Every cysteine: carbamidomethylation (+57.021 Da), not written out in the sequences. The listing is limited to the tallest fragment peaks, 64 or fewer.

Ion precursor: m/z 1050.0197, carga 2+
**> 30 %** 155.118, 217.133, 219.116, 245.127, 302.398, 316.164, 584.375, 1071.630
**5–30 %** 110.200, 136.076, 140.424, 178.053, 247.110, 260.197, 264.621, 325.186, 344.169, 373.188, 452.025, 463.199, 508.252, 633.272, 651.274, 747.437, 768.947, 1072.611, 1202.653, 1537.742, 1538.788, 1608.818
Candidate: M[Oxidation]VPFAGYDMPVQYPAGVLK
Certainty: very high, 99%
Monoisotopic mass: 2098.0268 Da | Precursor error: -0.9 ppm | Explained intensity: 73% | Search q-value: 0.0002 | Measured neutral mass: 2098.025 Da | Order not fixed by the main ion series: M1-V2, G6-D8, P10-Q12, P14-V17, L18-K19
Fragment matches:
m/z 584.375: y6
m/z 219.116: a2
m/z 1071.630: y10
m/z 245.127: internal PF
m/z 316.164: a3
m/z 217.133: internal PF-CO
m/z 1537.742: y14
m/z 747.437: y7
m/z 651.274: internal PFAGYD
m/z 136.076: imm. Y
m/z 260.197: y2
m/z 1608.818: y15
m/z 247.110: b2
m/z 1202.653: y11
m/z 325.186: internal PVQ
m/z 373.188: internal PFAG
m/z 344.169: b3

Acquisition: The peptides result from digestion with trypsin. The instrument in this experiment was Orbitrap Fusion. Where isotope peaks gave a fragment's charge, it was converted to its singly charged m/z.